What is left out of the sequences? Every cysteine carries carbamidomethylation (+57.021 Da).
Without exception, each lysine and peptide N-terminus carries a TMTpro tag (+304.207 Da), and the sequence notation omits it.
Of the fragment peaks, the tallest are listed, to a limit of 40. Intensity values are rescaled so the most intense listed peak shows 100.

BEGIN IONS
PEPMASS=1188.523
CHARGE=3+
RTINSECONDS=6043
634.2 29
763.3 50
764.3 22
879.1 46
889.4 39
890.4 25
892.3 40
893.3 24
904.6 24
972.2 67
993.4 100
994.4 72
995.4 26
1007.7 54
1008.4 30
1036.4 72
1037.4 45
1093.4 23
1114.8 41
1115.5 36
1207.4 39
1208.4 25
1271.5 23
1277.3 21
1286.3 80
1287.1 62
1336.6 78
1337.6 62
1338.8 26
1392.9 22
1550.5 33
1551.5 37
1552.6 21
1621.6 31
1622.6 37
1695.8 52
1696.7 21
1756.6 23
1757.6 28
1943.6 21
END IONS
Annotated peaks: 634.2 (y_5) | 763.3 (y_6) | 892.3 (y_7) | 993.4 (y_8) | 1207.4 (y_10) | 1550.5 (y_13) | 1621.6 (y_14) | 904.6 (y_15 2+) | 889.4 (b_5) | 1036.4 (b_6) | 1756.6 (b_14) | 879.1 (b_14 2+) | 972.2 (b_15 2+) | 1007.7 (b_16 2+) | 1114.8 (b_18 2+) | 1286.3 (b_21 2+) | 1277.3 (b_21-H2O 2+) | 1336.6 (b_22 2+ or y_11) | 764.3 (y_6 13C) | 890.4 (b_5 13C) | 893.3 (y_7 13C) | 994.4 (y_8 13C) | 1037.4 (b_6 13C) | 1208.4 (y_10 13C) | 1551.5 (y_13 13C) | 1622.6 (y_14 13C) | 1757.6 (b_14 13C)
Call: SGYNYFFSGGADDAWADVEDVTEEDCALR
Posterior probability: 0.90
Mods: only the fixed ones; Elemental formula: C149[13C]7H220N36[15N]2O56S; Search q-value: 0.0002; Protein: Phosphatidylinositol-3,5-bisphosphate 3-phosphatase MTMR14 (MTMR14, Q8NCE2); Taxon: Homo sapiens; Residues whose order the peaks leave open: S1-Y5, F7-A14, D17-V18, D20-V21, D25-R29

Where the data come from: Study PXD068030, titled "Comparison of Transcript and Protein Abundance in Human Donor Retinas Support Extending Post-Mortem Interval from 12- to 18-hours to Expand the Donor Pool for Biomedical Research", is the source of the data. Sample source (organism): Homo sapiens. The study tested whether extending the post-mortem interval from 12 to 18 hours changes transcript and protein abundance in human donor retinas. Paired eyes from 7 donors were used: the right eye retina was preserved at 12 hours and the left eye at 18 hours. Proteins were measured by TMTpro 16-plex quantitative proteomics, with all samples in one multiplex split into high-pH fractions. Sample conditions: material: retina (macular punch inferior to fovea); mixed in multiplex: post-mortem interval 12 h and 18 h, 7 donors; fraction: high pH fraction 21% acetonitrile. Cleaved with trypsin. Instrument and fragmentation method: Orbitrap Eclipse, CID. Expect fragment mass errors of up to 0.5 m/z.